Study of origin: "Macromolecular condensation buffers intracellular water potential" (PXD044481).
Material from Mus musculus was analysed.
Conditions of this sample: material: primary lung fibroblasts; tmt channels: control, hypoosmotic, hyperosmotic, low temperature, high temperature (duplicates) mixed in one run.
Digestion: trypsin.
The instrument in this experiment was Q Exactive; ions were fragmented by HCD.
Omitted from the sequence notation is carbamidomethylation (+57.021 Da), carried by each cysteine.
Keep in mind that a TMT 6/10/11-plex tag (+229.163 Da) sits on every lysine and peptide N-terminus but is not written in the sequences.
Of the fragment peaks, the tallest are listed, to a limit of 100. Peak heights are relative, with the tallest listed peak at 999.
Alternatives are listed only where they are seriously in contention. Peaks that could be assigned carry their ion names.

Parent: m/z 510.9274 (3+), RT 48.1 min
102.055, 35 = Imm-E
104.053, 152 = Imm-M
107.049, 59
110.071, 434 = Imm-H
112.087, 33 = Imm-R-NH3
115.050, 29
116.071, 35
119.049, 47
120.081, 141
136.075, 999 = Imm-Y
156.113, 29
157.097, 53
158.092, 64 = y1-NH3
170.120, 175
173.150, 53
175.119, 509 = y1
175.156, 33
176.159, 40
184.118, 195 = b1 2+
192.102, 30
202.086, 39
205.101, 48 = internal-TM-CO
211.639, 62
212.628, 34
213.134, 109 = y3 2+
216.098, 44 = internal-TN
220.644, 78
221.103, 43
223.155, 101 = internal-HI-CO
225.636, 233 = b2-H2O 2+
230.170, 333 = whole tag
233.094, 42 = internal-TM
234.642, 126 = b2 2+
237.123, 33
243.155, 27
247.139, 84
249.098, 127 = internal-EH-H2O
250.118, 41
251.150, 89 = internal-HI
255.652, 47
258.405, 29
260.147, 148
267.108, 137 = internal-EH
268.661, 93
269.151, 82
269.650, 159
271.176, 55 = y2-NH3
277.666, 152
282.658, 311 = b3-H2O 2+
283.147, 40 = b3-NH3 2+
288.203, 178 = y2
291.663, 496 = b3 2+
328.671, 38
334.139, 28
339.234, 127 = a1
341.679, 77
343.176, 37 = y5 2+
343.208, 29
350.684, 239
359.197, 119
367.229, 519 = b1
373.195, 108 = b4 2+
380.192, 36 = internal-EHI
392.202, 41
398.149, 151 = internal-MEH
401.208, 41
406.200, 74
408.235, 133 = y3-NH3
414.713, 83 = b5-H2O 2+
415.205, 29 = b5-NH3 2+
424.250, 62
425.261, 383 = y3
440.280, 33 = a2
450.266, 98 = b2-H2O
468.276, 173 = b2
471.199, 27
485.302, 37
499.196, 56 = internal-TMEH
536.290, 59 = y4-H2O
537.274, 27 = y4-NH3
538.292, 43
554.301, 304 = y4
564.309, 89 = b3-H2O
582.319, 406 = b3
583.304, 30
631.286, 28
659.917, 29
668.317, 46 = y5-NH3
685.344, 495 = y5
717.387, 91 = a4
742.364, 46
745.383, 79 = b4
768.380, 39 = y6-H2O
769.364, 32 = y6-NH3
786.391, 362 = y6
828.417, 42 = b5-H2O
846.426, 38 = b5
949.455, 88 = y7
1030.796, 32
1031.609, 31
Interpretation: HTNYTMEHIR, 50%; alternatively HTNYTMEHLR, 50%
Measured neutral mass: 1529.760 Da